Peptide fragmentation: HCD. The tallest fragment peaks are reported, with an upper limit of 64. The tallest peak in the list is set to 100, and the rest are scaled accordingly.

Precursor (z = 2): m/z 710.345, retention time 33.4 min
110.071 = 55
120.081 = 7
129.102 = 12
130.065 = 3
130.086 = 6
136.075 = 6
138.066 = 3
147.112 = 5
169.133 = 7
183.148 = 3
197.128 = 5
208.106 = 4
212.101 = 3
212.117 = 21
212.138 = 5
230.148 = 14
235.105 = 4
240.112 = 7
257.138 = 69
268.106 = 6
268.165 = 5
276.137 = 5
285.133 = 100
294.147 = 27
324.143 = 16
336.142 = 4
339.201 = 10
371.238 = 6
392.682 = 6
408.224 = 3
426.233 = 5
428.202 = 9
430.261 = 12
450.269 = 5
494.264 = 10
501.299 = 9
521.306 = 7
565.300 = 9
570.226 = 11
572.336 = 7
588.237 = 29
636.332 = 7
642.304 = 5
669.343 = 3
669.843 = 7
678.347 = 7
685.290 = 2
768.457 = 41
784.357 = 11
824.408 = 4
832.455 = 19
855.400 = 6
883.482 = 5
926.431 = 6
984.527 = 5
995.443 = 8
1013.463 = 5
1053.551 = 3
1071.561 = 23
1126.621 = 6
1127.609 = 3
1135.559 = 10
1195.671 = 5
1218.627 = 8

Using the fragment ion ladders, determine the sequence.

Given a precursor m/z of 710.345 and a charge of 2+, the neutral mass equals 1418.675 Da.

From a start of water plus a proton (19.018), the y ions read from the C-terminal end:
y1 147.112: +128.094 = K
y2 294.147: +147.035 = M(+15.99)
y4 494.264: +200.117 = a mass that would fit L/I + S, or T + V
y5 565.300: +71.036 = A
y6 636.332: +71.032 = A
y8 832.455: +196.123 = a mass that would fit P + V
y? 1135.559: +303.104 = a gap (residues unknown)
From the end of the y ladder to the whole peptide (MH+): 284.12 = a mass that would fit F + H

Starting from a proton (1.007), the b series reads from the N-terminus:
b2 285.133: +284.126 = a mass that would fit F + H
b? 588.237: +303.104 = a gap (residues unknown)
b? 685.290: +97.053 = P
b? 784.357: +99.067 = V
b? 855.400: +71.043 = A
b? 926.431: +71.031 = A
b? 1013.463: +87.032 = S
Step from the last b ion to MH+ less water: 388.21 = a gap (residues unknown)

Joining the ladders at b 1013.463 and y 294.147: 113.08 = L/I

Partial sequence: {284.126}{303.104}PVAASLM(ox)K. Any L could be I.

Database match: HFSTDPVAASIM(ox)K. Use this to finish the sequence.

284.126: HF, 284.127 by calculation
303.104: STD, 303.107 by calculation
Total: 1418.686 Da calculated, 1418.675 Da from the precursor.

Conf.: almost certain, 99%
Fragment ions:
110.07 → immonium H
120.08 → immonium F
129.10 → y1-18
130.09 → y1-17
147.11 → y1
169.13 → internal PV-28
197.13 → internal PV
230.15 → y2-64
235.11 → internal FS
257.14 → a2
268.17 → internal PVA
276.14 → y2-18
285.13 → b2
294.15 → y2
339.20 → internal PVAA
392.68 → b7^2
426.23 → internal PVAAS
428.20 → b8^2
430.26 → y4-64
494.26 → y4
501.30 → y5-64
565.30 → y5
570.23 → b5-18
572.34 → y6-64
588.24 → b5
636.33 → y6
678.35 → parent-64^2
685.29 → b6
768.46 → y8-64
784.36 → b7
832.46 → y8
855.40 → b8
883.48 → y9-64
926.43 → b9
984.53 → y10-64
995.44 → b10-18
1013.46 → b10
1071.56 → y11-64
1135.56 → y11
1218.63 → y12-64